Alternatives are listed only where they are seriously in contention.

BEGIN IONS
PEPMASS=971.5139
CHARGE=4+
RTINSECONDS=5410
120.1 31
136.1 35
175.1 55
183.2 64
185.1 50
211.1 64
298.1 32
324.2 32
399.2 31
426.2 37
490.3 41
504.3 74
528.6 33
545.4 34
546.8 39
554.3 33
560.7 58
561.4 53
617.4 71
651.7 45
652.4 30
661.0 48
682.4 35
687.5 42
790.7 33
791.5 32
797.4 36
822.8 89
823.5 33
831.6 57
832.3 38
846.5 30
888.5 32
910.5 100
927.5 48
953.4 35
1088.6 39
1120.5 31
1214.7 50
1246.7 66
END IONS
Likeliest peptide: KHIGM[Oxidation]VDLPLLSAPSLQQQLVGHPSANM[Oxidation]TLEQLER
Probability correct: 90%
Also possible: -
Modified residues: oxidation on M5 and oxidation on M28
Formula: C168H280N48O53S2
Calculated mass: 3882.0132 Da
Precursor error: +3.4 ppm
Intensity explained: 35%
Observed mass: 3882.026 Da
Annotated peaks: [(175.1, "y1"), (545.4, "y4"), (888.5, "y7"), (1246.7, "y22^2+"), (831.6, "y22^3+"), (682.4, "b6"), (797.4, "b7"), (910.5, "b8"), (504.3, "b9^2+"), (1120.5, "b10"), (617.4, "b11^2+"), (661.0, "b12^2+")]

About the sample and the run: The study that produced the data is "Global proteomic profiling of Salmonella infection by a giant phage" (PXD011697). Organism of origin: Salmonella phage SPN3US. Conditions of this sample: material: cells; medium: M9CA medium with glucose. Peptides were produced with trypsin as the protease. The spectra were recorded on Orbitrap Fusion Lumos. Fragment masses are of low resolution, good to about 0.5 m/z.